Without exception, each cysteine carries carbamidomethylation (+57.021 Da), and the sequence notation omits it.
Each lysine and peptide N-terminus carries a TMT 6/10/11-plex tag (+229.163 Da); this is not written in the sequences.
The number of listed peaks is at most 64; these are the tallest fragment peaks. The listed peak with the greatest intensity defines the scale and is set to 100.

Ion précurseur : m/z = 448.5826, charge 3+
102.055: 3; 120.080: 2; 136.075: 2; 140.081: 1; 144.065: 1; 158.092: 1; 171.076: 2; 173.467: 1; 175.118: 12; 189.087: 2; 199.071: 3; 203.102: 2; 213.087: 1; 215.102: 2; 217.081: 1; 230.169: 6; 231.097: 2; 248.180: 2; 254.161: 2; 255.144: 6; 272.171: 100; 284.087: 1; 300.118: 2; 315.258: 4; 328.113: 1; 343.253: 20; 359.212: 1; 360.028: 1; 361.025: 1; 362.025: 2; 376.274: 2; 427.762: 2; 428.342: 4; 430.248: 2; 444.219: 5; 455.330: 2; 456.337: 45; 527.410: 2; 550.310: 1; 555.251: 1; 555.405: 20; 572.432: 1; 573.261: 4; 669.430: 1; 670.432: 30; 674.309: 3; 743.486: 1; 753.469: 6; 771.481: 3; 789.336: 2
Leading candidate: LLVDTEGDPR (99%)
Elemental formula: C55[13C]4H99N14[15N]O20 | Precursor mass error: -2.6 ppm | Matched intensity: 90% | Backbone bonds with an ion: 8 of 9 | Taxon: Chaetomium thermophilum | Stretches of unproven order: G7-D8
Peak assignments:
102.055: 3 "Imm-E"; 120.080: 2 "n/a"; 136.075: 2 "n/a"; 140.081: 1 "n/a"; 144.065: 1 "n/a"; 158.092: 1 "y1-NH3"; 171.076: 2 "n/a"; 173.467: 1 "n/a"; 175.118: 12 "y1"; 189.087: 2 "internal DT-CO"; 199.071: 3 "internal DT-H2O"; 203.102: 2 "internal TE-CO"; 213.087: 1 "internal DP"; 215.102: 2 "internal VD"; 217.081: 1 "internal DT"; 230.169: 6 "whole tag"; 231.097: 2 "internal TE"; 248.180: 2 "n/a"; 254.161: 2 "y2-H2O"; 255.144: 6 "y2-NH3"; 272.171: 100 "y2"; 284.087: 1 "n/a"; 300.118: 2 "n/a"; 315.258: 4 "a1"; 328.113: 1 "n/a"; 343.253: 20 "b1"; 359.212: 1 "n/a"; 360.028: 1 "n/a"; 361.025: 1 "n/a"; 362.025: 2 "n/a"; 376.274: 2 "n/a"; 427.762: 2 "n/a"; 428.342: 4 "a2"; 430.248: 2 "n/a"; 444.219: 5 "y4"; 455.330: 2 "n/a"; 456.337: 45 "b2"; 527.410: 2 "a3"; 550.310: 1 "n/a"; 555.251: 1 "y5-H2O"; 555.405: 20 "b3"; 572.432: 1 "n/a"; 573.261: 4 "y5"; 669.430: 1 "n/a"; 670.432: 30 "b4"; 674.309: 3 "y6"; 743.486: 1 "a5"; 753.469: 6 "b5-H2O"; 771.481: 3 "b5"; 789.336: 2 "y7"

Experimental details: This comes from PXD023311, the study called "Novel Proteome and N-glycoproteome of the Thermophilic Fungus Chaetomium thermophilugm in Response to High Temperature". The sample derives from Thermochaetoides thermophila. The sample: strain: CGMCC 3.17990; material: mycelium; medium: CCM medium; time: 3 days growth; temperature: 30, 50 and 55 °C mixed in one TMT set; fraction: 5. Enzymatic digestion was performed using trypsin. Instrument: Q Exactive Plus (fragmentation by HCD).